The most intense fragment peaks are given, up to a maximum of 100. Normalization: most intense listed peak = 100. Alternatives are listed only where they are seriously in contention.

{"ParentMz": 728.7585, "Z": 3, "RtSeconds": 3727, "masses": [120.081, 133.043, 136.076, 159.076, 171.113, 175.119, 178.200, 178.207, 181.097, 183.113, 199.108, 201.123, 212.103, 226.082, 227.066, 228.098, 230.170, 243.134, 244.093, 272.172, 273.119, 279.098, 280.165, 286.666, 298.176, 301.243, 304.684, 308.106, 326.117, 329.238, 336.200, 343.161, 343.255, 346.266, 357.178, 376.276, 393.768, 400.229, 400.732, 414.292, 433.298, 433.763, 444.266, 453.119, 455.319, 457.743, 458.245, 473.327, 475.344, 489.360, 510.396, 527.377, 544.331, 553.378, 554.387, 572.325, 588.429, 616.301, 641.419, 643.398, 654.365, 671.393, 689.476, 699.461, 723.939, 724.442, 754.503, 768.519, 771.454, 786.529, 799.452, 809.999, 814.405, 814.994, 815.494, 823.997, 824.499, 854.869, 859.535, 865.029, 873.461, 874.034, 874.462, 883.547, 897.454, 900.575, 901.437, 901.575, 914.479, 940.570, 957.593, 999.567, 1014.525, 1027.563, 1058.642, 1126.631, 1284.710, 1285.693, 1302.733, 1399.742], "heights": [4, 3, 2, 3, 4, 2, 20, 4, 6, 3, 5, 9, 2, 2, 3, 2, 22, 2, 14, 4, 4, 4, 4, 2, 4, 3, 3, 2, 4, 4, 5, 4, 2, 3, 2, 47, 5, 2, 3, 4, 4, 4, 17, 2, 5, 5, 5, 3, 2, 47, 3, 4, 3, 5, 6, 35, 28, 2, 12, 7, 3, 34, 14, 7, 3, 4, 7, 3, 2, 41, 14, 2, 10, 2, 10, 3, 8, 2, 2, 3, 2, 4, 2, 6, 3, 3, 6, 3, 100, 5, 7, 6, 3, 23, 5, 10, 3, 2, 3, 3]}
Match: [TMT6plex]-VDQVQDIVTGNPTVIK[TMT6plex] [0.99]
Mods: a TMT 6/10/11-plex tag on the N-terminus and a TMT 6/10/11-plex tag on K16; Theoretical neutral mass: 2183.2567 Da; Share of listed intensity explained: 71%; Cleavages seen: 15 of 15; Species: Mus musculus; Neutral mass: 2183.254 Da; Residues whose order the peaks leave open: none
Ions assigned: 159.076 [internal TG]; 171.113 [internal PT-CO]; 181.097 [internal PT-H2O]; 183.113 [internal VT-H2O]; 199.108 [internal PT]; 201.123 [internal VT]; 212.103 [internal NP]; 230.170 [whole tag]; 244.093 [internal DQ]; 273.119 [internal TGN]; 280.165 [internal PTV-H2O]; 298.176 [internal PTV]; 301.243 [a(1)]; 329.238 [b(1)]; 343.161 [internal DQV]; 357.178 [internal QDI]; 376.276 [y(1)]; 393.768 [y(5)(2+)]; 444.266 [b(2)]; 489.360 [y(2)]; 544.331 [a(3)]; 572.325 [b(3)]; 588.429 [y(3)]; 643.398 [a(4)]; 654.365 [b(4)-NH3]; 671.393 [b(4)]; 689.476 [y(4)]; 768.519 [y(5)-H2O]; 771.454 [a(5)]; 786.529 [y(5)]; 799.452 [b(5)]; 883.547 [y(6)-NH3]; 897.454 [b(6)-NH3]; 900.575 [y(6)]; 901.575 [y(6) iso1]; 914.479 [b(6)]; 940.570 [y(7)-NH3]; 957.593 [y(7)]; 999.567 [a(7)]; 1027.563 [b(7)]; 1058.642 [y(8)]; 1126.631 [b(8)]; 1284.710 [b(10)]

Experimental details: Derived from Mus musculus. The sample: run type: fraction series; material: liver; genotype: Hlcs floxed; time: 24 h fasted; tmt mix: eGFP-injected control and iCre-injected Hlcs liver knockout; fraction: 6. Proteins were digested with trypsin. MS2 spectra: HCD, acquired on Orbitrap Fusion Lumos.